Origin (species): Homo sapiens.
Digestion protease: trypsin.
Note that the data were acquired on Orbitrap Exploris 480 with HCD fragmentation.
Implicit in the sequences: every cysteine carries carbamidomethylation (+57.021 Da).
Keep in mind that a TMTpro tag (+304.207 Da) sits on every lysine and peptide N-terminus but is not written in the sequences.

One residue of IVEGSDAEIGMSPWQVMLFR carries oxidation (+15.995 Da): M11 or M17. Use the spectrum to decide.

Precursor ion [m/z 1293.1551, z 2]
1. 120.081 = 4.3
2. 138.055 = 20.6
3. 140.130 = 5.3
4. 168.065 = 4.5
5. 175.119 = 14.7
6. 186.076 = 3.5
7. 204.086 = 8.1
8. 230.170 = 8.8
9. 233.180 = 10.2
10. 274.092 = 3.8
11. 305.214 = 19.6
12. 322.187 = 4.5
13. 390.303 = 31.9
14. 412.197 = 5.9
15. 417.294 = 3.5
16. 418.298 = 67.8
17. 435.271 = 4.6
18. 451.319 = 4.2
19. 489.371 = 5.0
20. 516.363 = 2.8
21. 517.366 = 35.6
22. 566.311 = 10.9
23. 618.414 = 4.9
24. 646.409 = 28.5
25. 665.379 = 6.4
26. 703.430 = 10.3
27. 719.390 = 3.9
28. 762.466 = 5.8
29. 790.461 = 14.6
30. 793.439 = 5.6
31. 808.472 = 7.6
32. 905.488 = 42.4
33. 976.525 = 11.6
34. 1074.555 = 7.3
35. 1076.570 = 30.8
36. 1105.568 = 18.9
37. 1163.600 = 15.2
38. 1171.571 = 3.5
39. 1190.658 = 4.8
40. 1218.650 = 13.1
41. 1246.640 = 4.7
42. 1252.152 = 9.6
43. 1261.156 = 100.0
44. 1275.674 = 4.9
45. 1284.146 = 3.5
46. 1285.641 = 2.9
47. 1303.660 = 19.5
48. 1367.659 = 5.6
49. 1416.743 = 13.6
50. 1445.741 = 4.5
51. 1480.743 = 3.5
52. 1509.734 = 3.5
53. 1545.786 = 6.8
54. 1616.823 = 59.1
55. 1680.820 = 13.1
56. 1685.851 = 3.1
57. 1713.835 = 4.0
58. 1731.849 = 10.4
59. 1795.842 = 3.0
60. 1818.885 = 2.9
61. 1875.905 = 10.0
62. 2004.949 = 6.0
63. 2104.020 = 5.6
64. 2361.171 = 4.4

M11 fits y4 at 566.311, y8 at 1076.570 and y9 at 1163.600; the alternative, M17, fails to. IVEGSDAEIGM[Oxidation]SPWQVMLFR, modified at M11.

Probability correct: 99%
Peaks accounted for: 120.081 (imm. F) | 175.119 (y1) | 305.214 (tag ion) | 322.187 (y2) | 390.303 (a1) | 412.197 (int. PWQ) | 418.298 (b1) | 435.271 (y3) | 489.371 (a2) | 517.366 (b2) | 566.311 (y4) | 618.414 (a3) | 646.409 (b3) | 665.379 (y5) | 703.430 (b4) | 762.466 (a5) | 790.461 (b5) | 793.439 (y6) | 905.488 (b6) | 976.525 (b7) | 1076.570 (y8) | 1105.568 (b8) | 1163.600 (y9) | 1190.658 (a9) | 1218.650 (b9) | 1246.640 (y10-64) | 1261.156 (precursor-64^2) | 1275.674 (b10) | 1284.146 (precursor-18^2) | 1303.660 (y11-64) | 1367.659 (y11) | 1416.743 (y12-64) | 1445.741 (b12-64) | 1480.743 (y12) | 1509.734 (b12) | 1545.786 (y13-64) | 1616.823 (y14-64) | 1680.820 (y14) | 1731.849 (y15-64) | 1795.842 (y15) | 1818.885 (y16-64) | 1875.905 (y17-64) | 2004.949 (y18-64) | 2104.020 (y19-64)